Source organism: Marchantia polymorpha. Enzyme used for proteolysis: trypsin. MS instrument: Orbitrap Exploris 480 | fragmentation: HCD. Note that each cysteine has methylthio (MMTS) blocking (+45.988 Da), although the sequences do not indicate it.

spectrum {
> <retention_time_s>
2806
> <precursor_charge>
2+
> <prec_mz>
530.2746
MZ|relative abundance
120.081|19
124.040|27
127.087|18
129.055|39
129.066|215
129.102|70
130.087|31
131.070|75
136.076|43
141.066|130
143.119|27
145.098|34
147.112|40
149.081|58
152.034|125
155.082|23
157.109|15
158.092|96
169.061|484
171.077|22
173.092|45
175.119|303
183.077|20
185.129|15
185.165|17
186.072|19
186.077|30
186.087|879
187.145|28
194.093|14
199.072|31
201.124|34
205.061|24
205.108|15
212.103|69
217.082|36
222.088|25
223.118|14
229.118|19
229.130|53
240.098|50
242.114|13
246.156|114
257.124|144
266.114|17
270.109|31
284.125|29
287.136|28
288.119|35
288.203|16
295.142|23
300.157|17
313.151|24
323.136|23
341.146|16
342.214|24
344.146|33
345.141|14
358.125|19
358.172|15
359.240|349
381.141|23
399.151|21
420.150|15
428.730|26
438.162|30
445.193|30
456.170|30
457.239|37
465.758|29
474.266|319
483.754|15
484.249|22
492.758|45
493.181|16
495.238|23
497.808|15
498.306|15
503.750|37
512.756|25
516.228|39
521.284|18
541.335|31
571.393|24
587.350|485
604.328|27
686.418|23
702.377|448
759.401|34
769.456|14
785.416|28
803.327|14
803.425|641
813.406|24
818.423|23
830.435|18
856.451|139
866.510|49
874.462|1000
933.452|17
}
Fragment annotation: {"145.098": "AT-CO internal", "155.082": "AT-H2O internal", "157.109": "y1-H2O", "158.092": "a2", "169.061": "b2-NH3", "173.092": "AT internal", "175.119": "y1", "185.129": "IA internal", "186.087": "b2", "199.072": "TD-H2O internal", "201.124": "DI-CO internal", "217.082": "TD internal", "229.118": "DI internal", "229.130": "a3", "240.098": "b3-NH3", "246.156": "y2", "257.124": "b3", "270.109": "ATD-H2O internal", "288.119": "ATD internal", "300.157": "DIA internal", "341.146": "b4-NH3", "342.214": "y3-NH3", "344.146": "DID internal", "358.172": "b4", "359.240": "y3", "428.730": "y8-H2O++", "445.193": "TDID internal", "456.170": "b5-NH3", "457.239": "y4-NH3", "474.266": "y4", "492.758": "y9-H2O++", "587.350": "y5", "702.377": "y6", "785.416": "y7-H2O", "803.425": "y7", "856.451": "y8-H2O", "874.462": "y8"}
Sequences that fit:
1. GQATDIDIAR, probability 99%
Chemical formula: C43H74N14O17
Error: -0.9 ppm
Intensity explained: 75%
Bond coverage: 8 of 9
Measured neutral mass: 1058.535 Da